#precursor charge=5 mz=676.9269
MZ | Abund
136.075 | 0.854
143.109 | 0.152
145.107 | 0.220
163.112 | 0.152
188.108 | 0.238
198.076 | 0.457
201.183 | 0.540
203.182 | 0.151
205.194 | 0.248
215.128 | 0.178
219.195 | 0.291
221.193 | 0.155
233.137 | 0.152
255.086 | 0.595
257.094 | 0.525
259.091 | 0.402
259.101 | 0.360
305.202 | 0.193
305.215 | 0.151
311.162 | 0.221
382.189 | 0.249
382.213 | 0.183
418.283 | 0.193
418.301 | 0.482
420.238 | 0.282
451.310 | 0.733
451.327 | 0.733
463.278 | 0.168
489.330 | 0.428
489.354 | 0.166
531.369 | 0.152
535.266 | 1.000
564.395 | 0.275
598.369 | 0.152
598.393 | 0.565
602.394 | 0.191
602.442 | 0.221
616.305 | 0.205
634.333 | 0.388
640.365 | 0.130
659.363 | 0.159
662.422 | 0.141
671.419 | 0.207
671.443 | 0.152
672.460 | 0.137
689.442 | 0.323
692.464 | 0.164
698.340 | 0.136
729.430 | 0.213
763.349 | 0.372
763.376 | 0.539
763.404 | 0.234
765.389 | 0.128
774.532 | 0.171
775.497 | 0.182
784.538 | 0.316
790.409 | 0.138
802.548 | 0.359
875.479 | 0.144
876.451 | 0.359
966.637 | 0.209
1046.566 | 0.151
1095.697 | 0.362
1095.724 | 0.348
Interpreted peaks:
451.310  y1
598.393  y2
420.238  b1
535.266  b2
634.333  b3
763.376  b4
876.451  b5
1046.566  b7
136.075  immonium Y
Proposed peptide: [iTRAQ8plex]-DDVELVAVNDPFINTDYM[Oxidation]TYM[Oxidation]FK[iTRAQ8plex] [90%]
Modifications: an iTRAQ 8-plex tag on the N-terminus, oxidation on M18, oxidation on M21 and an iTRAQ 8-plex tag on K23; Cleavages seen: 8 of 22; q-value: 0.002

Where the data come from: In terms of species, the sample is from Arachis hypogaea. Sample details: run type: fraction series; material: shell; extract: high-pH reversed-phase peptide fraction; itraq channels: mixed treatment conditions. Digestion protease: trypsin. Instrument | TripleTOF 5600.